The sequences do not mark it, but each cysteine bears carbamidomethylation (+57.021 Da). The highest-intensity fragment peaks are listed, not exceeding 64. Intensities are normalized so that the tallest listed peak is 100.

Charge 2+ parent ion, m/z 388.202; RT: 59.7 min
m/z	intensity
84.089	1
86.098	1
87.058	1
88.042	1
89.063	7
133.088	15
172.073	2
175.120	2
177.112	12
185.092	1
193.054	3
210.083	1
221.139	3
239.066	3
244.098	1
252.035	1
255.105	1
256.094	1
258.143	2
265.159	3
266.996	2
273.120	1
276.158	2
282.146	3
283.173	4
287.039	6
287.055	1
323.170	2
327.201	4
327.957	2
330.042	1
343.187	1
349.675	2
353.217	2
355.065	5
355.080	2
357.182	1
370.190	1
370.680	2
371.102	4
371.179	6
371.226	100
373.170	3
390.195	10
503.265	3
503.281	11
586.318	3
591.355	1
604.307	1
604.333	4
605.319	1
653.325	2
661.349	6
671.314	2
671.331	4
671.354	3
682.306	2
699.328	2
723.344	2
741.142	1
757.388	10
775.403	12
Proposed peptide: NGTINEK
How sure: 0.45
Other contenders: NGTLNEK (confidence 0.45)
Measured neutral mass: 774.389 Da
Interpreted peaks (best match):
y(2): 276.158
y(3): 390.195
y(4): 503.281
y(5): 604.333
y(6): 661.349
b(2): 172.073
b(3): 273.120
y(2)-H2O: 258.143
y(3)-NH3: 373.170
y(5)-H2O: 586.318
b(3)-H2O: 255.105
b(3)-NH3: 256.094
imm L/I: 86.098

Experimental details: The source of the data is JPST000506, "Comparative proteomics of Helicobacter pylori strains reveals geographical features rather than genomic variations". The sample: organism: Helicobacter pylori. Digested with trypsin.